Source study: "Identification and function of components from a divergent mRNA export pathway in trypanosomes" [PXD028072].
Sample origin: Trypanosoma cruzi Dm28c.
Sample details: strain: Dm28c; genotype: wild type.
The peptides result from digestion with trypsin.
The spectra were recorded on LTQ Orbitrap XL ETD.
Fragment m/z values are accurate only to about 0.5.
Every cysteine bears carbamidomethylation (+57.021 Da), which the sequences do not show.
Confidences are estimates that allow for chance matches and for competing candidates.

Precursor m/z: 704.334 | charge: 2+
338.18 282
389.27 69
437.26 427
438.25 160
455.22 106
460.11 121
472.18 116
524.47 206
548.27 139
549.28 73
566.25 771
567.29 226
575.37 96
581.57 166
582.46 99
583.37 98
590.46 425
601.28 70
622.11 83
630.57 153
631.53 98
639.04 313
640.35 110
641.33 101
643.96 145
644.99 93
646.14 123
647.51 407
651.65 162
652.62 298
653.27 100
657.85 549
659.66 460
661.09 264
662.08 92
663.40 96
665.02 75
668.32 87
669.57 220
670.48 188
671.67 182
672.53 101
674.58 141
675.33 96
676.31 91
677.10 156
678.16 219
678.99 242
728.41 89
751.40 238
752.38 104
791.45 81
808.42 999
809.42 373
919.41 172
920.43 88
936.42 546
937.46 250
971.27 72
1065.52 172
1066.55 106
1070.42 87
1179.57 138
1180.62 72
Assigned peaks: 338.18 = y2, 437.26 = y3, 566.25 = y4, 751.40 = y6, 808.42 = y7, 936.42 = y8, 1065.52 = y9, 1179.57 = y10, 590.46 = y10++, 647.51 = y11++, 472.18 = b4, 971.27 = b9, 1070.42 = b10, 548.27 = y4-H2O, 919.41 = y8-NH3, 455.22 = b4-NH3, 438.25 = y3 13C, 567.29 = y4 13C, 752.38 = y6 13C, 809.42 = y7 13C, 920.43 = y8-NH3 13C, 937.46 = y8 13C, 1066.55 = y9 13C, 1180.62 = y10 13C
Assignment: NNNEQGGKEVYR, 99%
Elemental formula: C57H90N20O22; Calculated monoisotopic mass: 1406.6539 Da; Intensity explained: 51%; Backbone bonds with an ion: 9 of 11; Protein match: C2 domain-containing protein (TCDM_11424, V5B4V3); Location: 264-275; Species: Trypanosoma cruzi; Neutral mass: 1406.653 Da